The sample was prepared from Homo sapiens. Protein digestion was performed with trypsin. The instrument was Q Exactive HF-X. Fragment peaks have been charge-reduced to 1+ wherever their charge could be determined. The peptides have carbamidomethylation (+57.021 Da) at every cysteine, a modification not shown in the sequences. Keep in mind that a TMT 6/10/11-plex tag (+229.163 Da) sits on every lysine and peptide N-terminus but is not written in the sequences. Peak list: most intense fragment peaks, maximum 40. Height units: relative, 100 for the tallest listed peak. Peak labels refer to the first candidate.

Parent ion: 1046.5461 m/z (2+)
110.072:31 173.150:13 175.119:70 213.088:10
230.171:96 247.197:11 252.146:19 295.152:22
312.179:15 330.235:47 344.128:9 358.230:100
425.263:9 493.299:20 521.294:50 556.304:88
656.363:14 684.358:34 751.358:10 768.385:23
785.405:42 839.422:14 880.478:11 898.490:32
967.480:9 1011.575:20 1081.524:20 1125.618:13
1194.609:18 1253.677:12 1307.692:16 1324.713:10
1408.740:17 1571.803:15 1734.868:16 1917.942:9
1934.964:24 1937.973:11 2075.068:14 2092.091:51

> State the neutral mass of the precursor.
Neutral mass: 2091.078 Da; formula: (m/z − 1.00728) × 2.

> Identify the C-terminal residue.
Arginine, written R.

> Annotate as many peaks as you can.
175.12 = y1, 312.18 = y2, 425.26 = y3, 556.30 = y4, 768.39 = y6, 839.42 = y7, 967.48 = y8, 1081.52 = y9, 1194.61 = y10, 1307.69 = y11, 1408.74 = y12, 1571.80 = y13, 1734.87 = y14, 358.23 = b1, 521.29 = b2, 684.36 = b3, 785.41 = b4, 898.49 = b5, 1011.58 = b6, 1125.62 = b7, 1253.68 = b8, 1324.71 = b9, 295.15 = y2-NH3, 751.36 = y6-NH3, 880.48 = b5-H2O, 330.24 = a1, 493.30 = a2, 656.36 = a3, 2092.09 = p, 213.09 = PD internal, 344.13 = PDM internal, 110.07 = H immonium, 230.17 = cleaved tag

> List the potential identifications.
QYYTLLNQAPDMLHR (almost certain)

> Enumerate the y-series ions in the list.
y1, y2, y3, y4, y6, y7, y8, y9, y10, y11, y12, y13 and y14.

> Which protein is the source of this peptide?
Ras GTPase-activating protein-binding protein 1 (G3BP1, Q13283), residues 18 to 32.

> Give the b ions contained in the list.
b1, b2, b3, b4, b5, b6, b7, b8 and b9.

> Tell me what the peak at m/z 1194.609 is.
Peak at m/z 1194.609, assigned y10: the last 10 residues (LNQAPDMLHR), charge 1+.